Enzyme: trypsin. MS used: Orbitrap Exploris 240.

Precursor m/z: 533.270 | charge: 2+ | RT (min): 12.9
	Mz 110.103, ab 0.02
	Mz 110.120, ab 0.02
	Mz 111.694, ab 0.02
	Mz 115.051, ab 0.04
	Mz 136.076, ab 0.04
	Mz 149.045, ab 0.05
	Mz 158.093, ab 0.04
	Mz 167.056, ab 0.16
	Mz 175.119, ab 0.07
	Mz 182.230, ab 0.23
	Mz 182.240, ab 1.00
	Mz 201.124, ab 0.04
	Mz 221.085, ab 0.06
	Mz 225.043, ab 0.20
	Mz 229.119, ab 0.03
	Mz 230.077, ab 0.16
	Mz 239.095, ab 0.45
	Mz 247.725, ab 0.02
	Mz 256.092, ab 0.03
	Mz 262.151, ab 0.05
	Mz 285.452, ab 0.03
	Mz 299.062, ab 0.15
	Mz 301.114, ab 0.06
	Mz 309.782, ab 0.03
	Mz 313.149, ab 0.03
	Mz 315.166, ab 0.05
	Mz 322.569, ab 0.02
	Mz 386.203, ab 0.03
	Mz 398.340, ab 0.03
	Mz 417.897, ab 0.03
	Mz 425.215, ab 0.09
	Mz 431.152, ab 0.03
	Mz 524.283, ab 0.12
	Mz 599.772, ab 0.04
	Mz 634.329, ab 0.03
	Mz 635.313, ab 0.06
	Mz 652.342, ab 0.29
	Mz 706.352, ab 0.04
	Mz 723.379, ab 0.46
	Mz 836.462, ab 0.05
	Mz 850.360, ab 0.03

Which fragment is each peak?
mz,ion
175.12,y1
262.15,y2
425.22,y3
524.28,y4
652.34,y5
723.38,y6
229.12,b2
158.09,y1-NH3
634.33,y5-H2O
635.31,y5-NH3
706.35,y6-NH3
201.12,a2
315.17,a3
136.08,Imm-Y

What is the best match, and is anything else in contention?
1) EVNAQVYSR [confident]

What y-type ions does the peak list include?
y1, y2, y3, y4, y5 and y6.

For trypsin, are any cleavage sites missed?
None were missed.